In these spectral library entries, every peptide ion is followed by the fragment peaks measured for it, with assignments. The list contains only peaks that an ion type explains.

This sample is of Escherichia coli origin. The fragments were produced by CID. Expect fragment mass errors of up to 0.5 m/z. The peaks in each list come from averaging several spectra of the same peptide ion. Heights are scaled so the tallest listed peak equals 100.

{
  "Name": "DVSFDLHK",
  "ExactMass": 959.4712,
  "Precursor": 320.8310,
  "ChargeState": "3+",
  "x": [187.20, 199.30, 215.00, 373.80, 512.20],
  "height": [15, 4, 10, 100, 1],
  "label": ["a2", "y3++", "b2", "y6++", "y4"]
}
ID confidence: near certain, 99%

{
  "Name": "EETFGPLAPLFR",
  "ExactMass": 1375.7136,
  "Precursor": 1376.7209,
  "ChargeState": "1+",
  "x": [813.60, 1118.70, 1119.60, 1247.80, 1248.80, 1358.70],
  "height": [2, 28, 13, 14, 5, 100],
  "label": ["y7", "y10", "y10 M+1", "y11", "y11 M+1", "precursor-H2O"]
}
ID confidence: near certain, 99%

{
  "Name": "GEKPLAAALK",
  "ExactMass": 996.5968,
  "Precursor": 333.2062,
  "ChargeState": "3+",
  "x": [129.10, 130.10, 147.10, 159.10, 187.00, 201.60, 237.20, 260.20, 263.30, 298.80, 369.70, 402.30, 403.30, 406.40, 412.10, 473.30, 474.30, 525.20, 526.20, 596.30, 597.40],
  "height": [19, 22, 35, 16, 22, 34, 19, 21, 8, 38, 7, 100, 19, 68, 18, 41, 8, 35, 7, 30, 8],
  "label": ["y1-H2O", "y1-NH3", "y1", "a2", "b2", "y4++", "y5++", "y2", "b5++", "b6++", "b8++", "y4", "y4 M+1", "y8++", "b4", "y5", "y5 M+1", "b5", "b5 M+1", "b6", "b6 M+1"]
}
ID confidence: near certain, 99%